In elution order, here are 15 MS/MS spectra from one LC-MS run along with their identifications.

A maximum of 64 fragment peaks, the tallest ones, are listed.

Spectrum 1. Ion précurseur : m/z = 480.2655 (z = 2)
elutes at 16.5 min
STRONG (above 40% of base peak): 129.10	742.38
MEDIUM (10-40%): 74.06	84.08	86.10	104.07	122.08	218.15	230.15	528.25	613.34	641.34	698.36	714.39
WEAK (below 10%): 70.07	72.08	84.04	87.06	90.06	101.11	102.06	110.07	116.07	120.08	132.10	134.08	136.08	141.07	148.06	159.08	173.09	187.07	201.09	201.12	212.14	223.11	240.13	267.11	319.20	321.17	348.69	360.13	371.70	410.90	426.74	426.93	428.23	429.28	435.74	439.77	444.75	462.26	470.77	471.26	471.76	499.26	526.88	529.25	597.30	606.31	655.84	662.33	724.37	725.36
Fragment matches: 90.06 -> y1, 218.15 -> y2, 319.20 -> y3, 528.25 -> b5, 641.34 -> b6, 321.17 -> b6++, 742.38 -> b7, 371.70 -> b7++, 435.74 -> b8++, 201.12 -> y2-NH3, 724.37 -> b7-H2O, 725.36 -> b7-NH3, 426.74 -> b8-H2O++, 613.34 -> a6, 714.39 -> a7, 471.26 -> prec-H2O++, 471.76 -> prec-NH3++, 74.06 -> Imm-T, 84.04 -> Imm-E-H2O, 84.08 -> Imm-K-NH3, 86.10 -> Imm-L/I, 87.06 -> Imm-N, 101.11 -> Imm-K, 102.06 -> Imm-E
Likeliest peptide: REAGNLTKA (prob. 0.90)
Molecular formula: C39H70N14O14; Precursor error: -3.3 ppm; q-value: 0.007

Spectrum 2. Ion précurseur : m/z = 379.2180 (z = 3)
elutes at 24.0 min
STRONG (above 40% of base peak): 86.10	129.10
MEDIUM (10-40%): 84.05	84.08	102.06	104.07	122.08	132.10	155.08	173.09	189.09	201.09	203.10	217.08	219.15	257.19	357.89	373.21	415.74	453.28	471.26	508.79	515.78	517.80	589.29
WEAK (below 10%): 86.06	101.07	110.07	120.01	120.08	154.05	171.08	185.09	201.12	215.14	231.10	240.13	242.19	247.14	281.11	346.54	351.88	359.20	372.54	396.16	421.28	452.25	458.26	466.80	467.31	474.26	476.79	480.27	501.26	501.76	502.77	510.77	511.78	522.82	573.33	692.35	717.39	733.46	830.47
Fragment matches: 132.10 -> y1, 453.28 -> y7++, 517.80 -> y8++, 231.10 -> b2, 502.77 -> b8++, 242.19 -> y2-H2O, 421.28 -> y7-CH4SO++, 508.79 -> y8-H2O++, 203.10 -> a2, 357.89 -> prec-CH4SO+++, 373.21 -> prec-H2O+++, 84.05 -> Imm-E-H2O, 84.08 -> Imm-K-NH3, 86.10 -> Imm-L/I, 102.06 -> Imm-E
Likeliest peptide: TEKLM[Oxidation]KEKL (prob. 0.99)
Molecular formula: C49H90N12O16S; Precursor error: +0.3 ppm; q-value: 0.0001

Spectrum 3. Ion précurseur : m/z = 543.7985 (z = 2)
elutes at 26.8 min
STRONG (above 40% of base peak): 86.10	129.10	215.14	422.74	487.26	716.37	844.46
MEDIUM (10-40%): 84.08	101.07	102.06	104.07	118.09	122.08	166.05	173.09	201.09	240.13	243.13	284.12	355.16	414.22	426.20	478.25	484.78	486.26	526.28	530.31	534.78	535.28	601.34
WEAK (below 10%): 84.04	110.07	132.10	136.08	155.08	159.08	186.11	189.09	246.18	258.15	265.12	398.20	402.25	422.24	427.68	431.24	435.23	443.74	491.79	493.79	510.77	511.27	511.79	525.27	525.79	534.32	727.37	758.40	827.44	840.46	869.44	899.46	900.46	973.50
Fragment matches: 132.10 -> y1, 402.25 -> y3, 530.31 -> y4, 601.34 -> y5, 716.37 -> y6, 844.46 -> y7, 422.74 -> y7++, 973.50 -> y8, 487.26 -> y8++, 243.13 -> b2, 486.26 -> b4, 478.25 -> b8++, 827.44 -> y7-NH3, 414.22 -> y7-NH3++, 215.14 -> a2, 535.28 -> prec-NH3++, 240.13 -> internal-EK-H2O, 258.15 -> internal-EK, 84.04 -> Imm-E-H2O, 84.08 -> Imm-K-NH3, 86.10 -> Imm-L/I, 101.07 -> Imm-Q, 102.06 -> Imm-E
Likeliest peptide: LEKDAQNRL (prob. 0.99)
Molecular formula: C45H79N15O16; Precursor error: -0.4 ppm; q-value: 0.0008

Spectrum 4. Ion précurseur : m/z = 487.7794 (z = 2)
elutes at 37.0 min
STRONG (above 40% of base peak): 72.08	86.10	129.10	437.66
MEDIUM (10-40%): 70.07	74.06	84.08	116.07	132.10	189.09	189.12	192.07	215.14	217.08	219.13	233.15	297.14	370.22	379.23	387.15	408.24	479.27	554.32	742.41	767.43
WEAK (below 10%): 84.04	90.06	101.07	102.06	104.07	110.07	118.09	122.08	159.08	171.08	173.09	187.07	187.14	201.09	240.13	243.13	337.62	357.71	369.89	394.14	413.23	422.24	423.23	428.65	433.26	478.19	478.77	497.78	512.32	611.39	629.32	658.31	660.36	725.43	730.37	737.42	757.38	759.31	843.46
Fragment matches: 132.10 -> y1, 233.15 -> y2, 629.32 -> b6, 742.41 -> b7, 843.46 -> b8, 422.24 -> b8++, 215.14 -> y2-H2O, 240.13 -> b2-H2O, 413.23 -> b8-H2O++, 478.77 -> prec-H2O++, 479.27 -> prec-NH3++, 74.06 -> Imm-T, 84.04 -> Imm-E-H2O, 84.08 -> Imm-K-NH3, 86.10 -> Imm-L/I, 102.06 -> Imm-E
Likeliest peptide: KEKGGELTL (prob. 0.90)
Molecular formula: C42H75N11O15; Precursor error: -0.2 ppm; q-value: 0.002

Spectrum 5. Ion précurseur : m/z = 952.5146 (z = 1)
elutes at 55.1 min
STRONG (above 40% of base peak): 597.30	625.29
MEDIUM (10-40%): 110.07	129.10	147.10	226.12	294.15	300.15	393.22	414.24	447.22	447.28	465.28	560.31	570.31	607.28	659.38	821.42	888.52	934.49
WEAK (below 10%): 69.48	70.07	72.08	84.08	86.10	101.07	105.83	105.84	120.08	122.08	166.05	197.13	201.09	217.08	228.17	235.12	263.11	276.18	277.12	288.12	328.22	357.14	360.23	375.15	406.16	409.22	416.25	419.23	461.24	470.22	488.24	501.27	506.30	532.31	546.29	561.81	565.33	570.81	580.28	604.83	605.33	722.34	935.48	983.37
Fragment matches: 328.22 -> y3, 465.28 -> y4, 217.08 -> b2, 288.12 -> b3, 375.15 -> b4, 488.24 -> b5, 625.29 -> b6, 722.34 -> b7, 821.42 -> b8, 447.28 -> y4-H2O, 357.14 -> b4-H2O, 470.22 -> b5-H2O, 607.28 -> b6-H2O, 597.30 -> a6, 934.49 -> prec-H2O, 935.48 -> prec-NH3, 409.22 -> internal-ASLH, 70.07 -> Imm-P, 72.08 -> Imm-V, 86.10 -> Imm-L/I, 110.07 -> Imm-H
Likeliest peptide: SEASLHPVL (prob. 0.99)
Molecular formula: C42H69N11O14; Precursor error: +5.0 ppm; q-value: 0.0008

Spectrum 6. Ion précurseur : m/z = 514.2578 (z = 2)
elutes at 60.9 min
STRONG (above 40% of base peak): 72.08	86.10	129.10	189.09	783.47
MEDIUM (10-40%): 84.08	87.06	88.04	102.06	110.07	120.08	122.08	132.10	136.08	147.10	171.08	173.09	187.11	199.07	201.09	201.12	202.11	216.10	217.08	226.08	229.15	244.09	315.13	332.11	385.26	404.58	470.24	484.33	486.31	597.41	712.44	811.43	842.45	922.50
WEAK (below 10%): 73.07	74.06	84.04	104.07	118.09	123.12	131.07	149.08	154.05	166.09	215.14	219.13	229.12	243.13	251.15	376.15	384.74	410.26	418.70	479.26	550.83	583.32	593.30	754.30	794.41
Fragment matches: 132.10 -> y1, 219.13 -> y2, 470.24 -> y4, 583.32 -> y5, 811.43 -> y7, 217.08 -> b2, 332.11 -> b3, 201.12 -> y2-H2O, 794.41 -> y7-NH3, 199.07 -> b2-H2O, 189.09 -> a2, 479.26 -> internal-DILH, 84.04 -> Imm-E-H2O, 86.10 -> Imm-L/I, 87.06 -> Imm-N, 88.04 -> Imm-D, 102.06 -> Imm-E, 110.07 -> Imm-H
Likeliest peptide: SEDILHNSL (prob. 0.99)
Molecular formula: C43H70N12O17; Precursor error: +2.8 ppm; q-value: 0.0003
Probable co-eluting peptide: NEADLVRPL, 2+, precursor 513.78. Ions: 229.15 -> y2, 244.09 -> b2, 315.13 -> b3, 385.26 -> y3, 484.33 -> y4, 597.41 -> y5, 712.44 -> y6, 783.47 -> y7

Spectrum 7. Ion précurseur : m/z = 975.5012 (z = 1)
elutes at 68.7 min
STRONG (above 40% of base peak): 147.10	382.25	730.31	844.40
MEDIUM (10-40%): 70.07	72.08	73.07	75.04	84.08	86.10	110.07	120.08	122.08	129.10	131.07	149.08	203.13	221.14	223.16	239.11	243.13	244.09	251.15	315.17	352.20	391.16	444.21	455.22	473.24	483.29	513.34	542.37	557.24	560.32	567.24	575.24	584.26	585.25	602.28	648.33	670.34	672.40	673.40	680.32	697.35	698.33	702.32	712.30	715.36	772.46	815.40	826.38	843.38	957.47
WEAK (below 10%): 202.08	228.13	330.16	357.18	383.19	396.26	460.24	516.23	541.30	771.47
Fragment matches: 473.24 -> b4, 602.28 -> b5, 715.36 -> b6, 844.40 -> b7, 243.13 -> y2-H2O, 455.22 -> b4-H2O, 584.26 -> b5-H2O, 585.25 -> b5-NH3, 697.35 -> b6-H2O, 698.33 -> b6-NH3, 826.38 -> b7-H2O, 957.47 -> prec-H2O, 84.08 -> Imm-K-NH3, 86.10 -> Imm-L/I
Likeliest peptide: KNETEIEL (prob. 0.85)
Molecular formula: C41H70N10O17; Precursor error: +1.9 ppm

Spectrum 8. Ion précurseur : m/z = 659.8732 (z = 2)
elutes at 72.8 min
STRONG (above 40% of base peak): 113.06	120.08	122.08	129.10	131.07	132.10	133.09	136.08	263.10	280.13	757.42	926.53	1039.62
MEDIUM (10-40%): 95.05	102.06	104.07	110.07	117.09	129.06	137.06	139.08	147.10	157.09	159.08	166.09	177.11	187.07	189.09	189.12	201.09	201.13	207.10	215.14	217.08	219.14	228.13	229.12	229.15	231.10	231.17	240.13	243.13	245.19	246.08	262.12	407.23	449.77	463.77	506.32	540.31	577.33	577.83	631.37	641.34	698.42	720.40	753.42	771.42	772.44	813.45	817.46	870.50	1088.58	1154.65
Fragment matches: 166.09 -> y1, 280.13 -> y2, 698.42 -> b6, 813.45 -> b7, 407.23 -> b7++, 926.53 -> b8, 463.77 -> b8++, 1039.62 -> b9, 577.33 -> b10++, 262.12 -> y2-H2O, 263.10 -> y2-NH3, 240.13 -> b2-H2O, 102.06 -> Imm-E, 120.08 -> Imm-F
Likeliest peptide: KEKVNVDIINF (prob. 0.99)
Molecular formula: C60H99N15O18; Precursor error: +2.0 ppm; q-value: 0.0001

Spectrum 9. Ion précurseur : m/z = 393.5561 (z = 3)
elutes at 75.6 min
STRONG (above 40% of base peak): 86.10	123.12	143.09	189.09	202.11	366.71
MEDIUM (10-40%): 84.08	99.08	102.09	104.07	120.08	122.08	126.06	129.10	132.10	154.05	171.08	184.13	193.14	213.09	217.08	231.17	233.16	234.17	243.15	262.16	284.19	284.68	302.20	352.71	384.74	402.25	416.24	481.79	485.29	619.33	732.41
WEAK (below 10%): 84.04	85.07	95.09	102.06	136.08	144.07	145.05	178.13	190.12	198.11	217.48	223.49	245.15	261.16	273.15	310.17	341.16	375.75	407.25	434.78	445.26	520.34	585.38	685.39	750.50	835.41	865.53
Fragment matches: 132.10 -> y1, 231.17 -> y2, 750.50 -> y6, 375.75 -> y6++, 865.53 -> y7, 481.79 -> y8++, 217.08 -> b2, 835.41 -> b7, 189.09 -> a2, 407.25 -> internal-LRH, 520.34 -> internal-LRHL, 619.33 -> internal-PDLRH, 732.41 -> internal-PDLRHL, 84.04 -> Imm-E-H2O, 86.10 -> Imm-L/I, 102.06 -> Imm-E
Likeliest peptide: SEPDLRHLVL (prob. 0.99)
Molecular formula: C52H87N15O16; Precursor error: +0.8 ppm; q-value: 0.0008

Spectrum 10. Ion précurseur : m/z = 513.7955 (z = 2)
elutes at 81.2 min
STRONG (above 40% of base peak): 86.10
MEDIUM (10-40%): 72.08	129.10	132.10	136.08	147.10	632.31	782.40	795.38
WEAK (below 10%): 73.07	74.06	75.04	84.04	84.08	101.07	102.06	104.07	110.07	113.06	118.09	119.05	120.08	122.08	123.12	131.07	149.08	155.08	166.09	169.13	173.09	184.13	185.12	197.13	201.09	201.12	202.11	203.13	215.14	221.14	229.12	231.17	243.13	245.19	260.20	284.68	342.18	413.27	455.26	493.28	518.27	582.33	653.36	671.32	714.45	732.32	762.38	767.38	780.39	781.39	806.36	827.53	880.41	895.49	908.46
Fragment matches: 132.10 -> y1, 245.19 -> y2, 582.33 -> b6, 653.36 -> b7, 782.40 -> b8, 895.49 -> b9, 84.04 -> Imm-E-H2O, 84.08 -> Imm-K-NH3, 86.10 -> Imm-L/I, 102.06 -> Imm-E
Likeliest peptide: KEGPGLAELL (prob. 0.90)
Molecular formula: C46H79N11O15; Precursor error: +0.7 ppm; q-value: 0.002

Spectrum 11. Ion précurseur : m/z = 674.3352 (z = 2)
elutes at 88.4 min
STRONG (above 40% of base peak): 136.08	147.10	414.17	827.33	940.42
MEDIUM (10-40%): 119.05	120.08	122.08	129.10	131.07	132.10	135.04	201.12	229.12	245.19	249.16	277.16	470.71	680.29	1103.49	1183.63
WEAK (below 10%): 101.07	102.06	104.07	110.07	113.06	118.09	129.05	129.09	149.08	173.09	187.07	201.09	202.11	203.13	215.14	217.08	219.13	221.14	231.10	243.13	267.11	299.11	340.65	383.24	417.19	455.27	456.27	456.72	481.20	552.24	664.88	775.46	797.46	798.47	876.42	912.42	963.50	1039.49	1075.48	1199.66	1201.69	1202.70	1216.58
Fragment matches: 132.10 -> y1, 245.19 -> y2, 267.11 -> b2, 481.20 -> b4, 552.24 -> b5, 340.65 -> b6++, 827.33 -> b7, 414.17 -> b7++, 940.42 -> b8, 470.71 -> b8++, 1103.49 -> b9, 1216.58 -> b10, 876.42 -> b8-CH4SO, 1039.49 -> b9-CH4SO, 249.16 -> internal-LY-CO, 277.16 -> internal-LY, 101.07 -> Imm-Q, 102.06 -> Imm-E, 110.07 -> Imm-H, 136.08 -> Imm-Y
Likeliest peptide: HEDVAQM[Oxidation]LYLL (prob. 0.99)
Molecular formula: C60H94N14O19S; Precursor error: +1.3 ppm; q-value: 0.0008

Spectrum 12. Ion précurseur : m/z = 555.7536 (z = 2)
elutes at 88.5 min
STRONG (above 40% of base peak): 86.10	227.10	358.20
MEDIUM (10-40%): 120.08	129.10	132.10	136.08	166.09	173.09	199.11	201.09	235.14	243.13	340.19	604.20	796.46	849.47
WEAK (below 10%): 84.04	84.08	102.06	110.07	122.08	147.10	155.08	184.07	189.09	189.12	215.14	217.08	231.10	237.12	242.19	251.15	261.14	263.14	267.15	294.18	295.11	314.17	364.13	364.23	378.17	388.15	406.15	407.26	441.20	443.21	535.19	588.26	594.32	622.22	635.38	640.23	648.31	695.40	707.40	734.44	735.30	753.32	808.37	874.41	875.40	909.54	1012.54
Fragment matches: 132.10 -> y1, 261.14 -> y2, 358.20 -> y3, 406.15 -> b3, 640.23 -> b5, 753.32 -> b6, 243.13 -> y2-H2O, 388.15 -> b3-H2O, 535.19 -> b4-H2O, 622.22 -> b5-H2O, 735.30 -> b6-H2O, 102.06 -> a1, 231.10 -> a2, 378.17 -> a3, 199.11 -> internal-PE-CO, 227.10 -> internal-PE, 295.11 -> internal-FM[Oxidation], 84.04 -> Imm-E-H2O, 86.10 -> Imm-L/I, 120.08 -> Imm-F
Likeliest peptide: EEFM[Oxidation]SLPEL (prob. 0.99)
Molecular formula: C49H75N9O18S; Precursor error: -2.2 ppm; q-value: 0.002

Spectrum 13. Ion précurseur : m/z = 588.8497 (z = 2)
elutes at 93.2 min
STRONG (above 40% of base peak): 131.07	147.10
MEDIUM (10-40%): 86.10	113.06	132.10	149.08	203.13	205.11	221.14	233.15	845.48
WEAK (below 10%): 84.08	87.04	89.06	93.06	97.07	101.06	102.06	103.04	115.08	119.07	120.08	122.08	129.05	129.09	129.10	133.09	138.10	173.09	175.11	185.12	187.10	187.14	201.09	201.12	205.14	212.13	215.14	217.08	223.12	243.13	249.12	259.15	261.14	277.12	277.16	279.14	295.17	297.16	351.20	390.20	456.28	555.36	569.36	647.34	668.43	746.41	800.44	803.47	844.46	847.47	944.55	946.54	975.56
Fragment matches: 132.10 -> y1, 233.15 -> y2, 277.12 -> b2, 390.20 -> b3, 647.34 -> b5, 746.41 -> b6, 845.48 -> b7, 944.55 -> b8, 215.14 -> y2-H2O, 249.12 -> a2, 84.08 -> Imm-K-NH3, 86.10 -> Imm-L/I, 102.06 -> Imm-E, 120.08 -> Imm-F
Likeliest peptide: FEIKEVVVTL (prob. 0.99)
Molecular formula: C56H93N11O16; Precursor error: +4.0 ppm; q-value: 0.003

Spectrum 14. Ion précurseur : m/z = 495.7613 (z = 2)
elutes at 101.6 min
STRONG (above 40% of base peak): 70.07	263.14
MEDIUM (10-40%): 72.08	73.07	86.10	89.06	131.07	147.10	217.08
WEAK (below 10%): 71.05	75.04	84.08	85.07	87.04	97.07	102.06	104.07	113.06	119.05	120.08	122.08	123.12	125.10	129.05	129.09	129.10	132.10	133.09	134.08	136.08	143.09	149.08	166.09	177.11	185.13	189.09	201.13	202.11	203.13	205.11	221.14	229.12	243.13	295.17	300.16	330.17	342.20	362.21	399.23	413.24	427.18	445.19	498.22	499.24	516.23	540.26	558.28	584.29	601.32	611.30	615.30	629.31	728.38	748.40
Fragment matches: 166.09 -> y1, 263.14 -> y2, 362.21 -> y3, 217.08 -> b2, 330.17 -> b3, 445.19 -> b4, 558.28 -> b5, 629.31 -> b6, 728.38 -> b7, 427.18 -> b4-H2O, 540.26 -> b5-H2O, 611.30 -> b6-H2O, 189.09 -> a2, 601.32 -> a6, 201.13 -> internal-LD-CO, 229.12 -> internal-LD, 243.13 -> internal-EL, 300.16 -> internal-DLA, 342.20 -> internal-LDL, 399.23 -> internal-DLAV, 413.24 -> internal-LDLA, 70.07 -> Imm-P, 72.08 -> Imm-V, 86.10 -> Imm-L/I, 102.06 -> Imm-E, 120.08 -> Imm-F
Likeliest peptide: SELDLAVPF (prob. 0.99)
Molecular formula: C46H71N9O15; Precursor error: +1.1 ppm; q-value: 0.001

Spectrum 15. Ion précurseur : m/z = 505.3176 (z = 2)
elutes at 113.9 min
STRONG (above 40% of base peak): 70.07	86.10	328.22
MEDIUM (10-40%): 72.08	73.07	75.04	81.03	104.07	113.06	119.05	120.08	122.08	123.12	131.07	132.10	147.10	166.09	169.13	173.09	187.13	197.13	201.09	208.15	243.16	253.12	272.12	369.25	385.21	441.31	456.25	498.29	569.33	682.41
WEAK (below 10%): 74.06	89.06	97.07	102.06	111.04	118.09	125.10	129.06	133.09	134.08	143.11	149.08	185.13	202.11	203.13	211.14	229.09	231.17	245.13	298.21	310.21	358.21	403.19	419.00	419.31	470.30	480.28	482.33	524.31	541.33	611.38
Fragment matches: 132.10 -> y1, 231.17 -> y2, 328.22 -> y3, 441.31 -> y4, 201.09 -> b2, 272.12 -> b3, 385.21 -> b4, 498.29 -> b5, 569.33 -> b6, 682.41 -> b7, 310.21 -> y3-H2O, 480.28 -> b5-H2O, 173.09 -> a2, 470.30 -> a5, 541.33 -> a6, 169.13 -> internal-PV-CO, 185.13 -> internal-AL, 197.13 -> internal-PV, 211.14 -> internal-LP, 298.21 -> internal-ALL, 369.25 -> internal-ALLA, 70.07 -> Imm-P, 72.08 -> Imm-V, 86.10 -> Imm-L/I, 102.06 -> Imm-E
Likeliest peptide: AEALLALPVL (prob. 0.99)
Molecular formula: C48H84N10O13; Precursor error: -1.3 ppm; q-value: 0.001

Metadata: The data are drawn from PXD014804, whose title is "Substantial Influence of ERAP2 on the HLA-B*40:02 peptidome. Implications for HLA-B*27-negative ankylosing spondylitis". The sample under study is from Homo sapiens. Conditions of this sample: strain: HMy2.C1R transfected with HLA-B*40:02; material: B lymphoblastoid cells; extract: HLA class I-bound peptides (W6/32 immunoaffinity, acid elution). No digest: the peptides were measured without adding a protease. Mass spectrometer: Q Exactive. Fragmentation method: HCD.